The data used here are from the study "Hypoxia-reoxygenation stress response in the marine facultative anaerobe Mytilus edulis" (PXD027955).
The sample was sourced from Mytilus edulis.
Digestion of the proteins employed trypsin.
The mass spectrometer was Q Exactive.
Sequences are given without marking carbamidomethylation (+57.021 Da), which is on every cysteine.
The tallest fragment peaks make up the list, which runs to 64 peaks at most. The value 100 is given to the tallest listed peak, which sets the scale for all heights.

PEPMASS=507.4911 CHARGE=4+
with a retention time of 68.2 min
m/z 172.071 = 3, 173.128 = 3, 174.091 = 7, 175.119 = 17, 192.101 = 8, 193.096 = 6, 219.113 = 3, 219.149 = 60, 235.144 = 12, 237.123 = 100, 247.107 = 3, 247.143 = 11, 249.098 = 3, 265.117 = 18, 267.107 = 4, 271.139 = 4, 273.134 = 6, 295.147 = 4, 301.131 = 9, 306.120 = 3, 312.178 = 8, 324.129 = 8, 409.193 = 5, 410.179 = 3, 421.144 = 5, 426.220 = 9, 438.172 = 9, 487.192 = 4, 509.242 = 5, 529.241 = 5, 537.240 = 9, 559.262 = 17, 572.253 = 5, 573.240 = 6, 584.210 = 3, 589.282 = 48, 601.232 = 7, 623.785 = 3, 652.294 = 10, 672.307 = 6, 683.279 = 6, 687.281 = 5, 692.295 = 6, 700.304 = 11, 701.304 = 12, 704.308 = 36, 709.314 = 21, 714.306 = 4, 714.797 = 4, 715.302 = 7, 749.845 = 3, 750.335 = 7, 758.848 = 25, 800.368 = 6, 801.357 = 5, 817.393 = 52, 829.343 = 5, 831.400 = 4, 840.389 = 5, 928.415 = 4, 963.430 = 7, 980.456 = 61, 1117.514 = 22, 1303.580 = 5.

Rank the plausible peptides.
  FVTYVNGEHYIDYNHR | 0.99

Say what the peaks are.
internal-TY-CO	237.12
y7	980.46
a2	219.15
y6	817.39
y4	589.28
y5	704.31
y12^2	758.85
y8	1117.51
y11^2	709.31
internal-TY	265.12
y1	175.12
y8^2	559.26
y11-H2O^2	700.30
b2	247.14
y10^2	652.29
y3	426.22
internal-NGEH	438.17
internal-HY	301.13
y2	312.18
internal-GEH	324.13
y7-NH3	963.43
y12-NH3^2	750.34
y6-NH3	800.37
y6^3	273.13
y5-NH3	687.28
y10	1303.58
internal-HYID	529.24
y4-NH3	572.25
y3-NH3	409.19
y4^2	295.15
internal-VNG	271.14
internal-EH	267.11
internal-GEHY	487.19
y12-H2O^2	749.85
internal-EH-H2O	249.10
y9^2	623.79
internal-GEH-H2O	306.12
internal-NG	172.07
internal-TY-H2O	247.11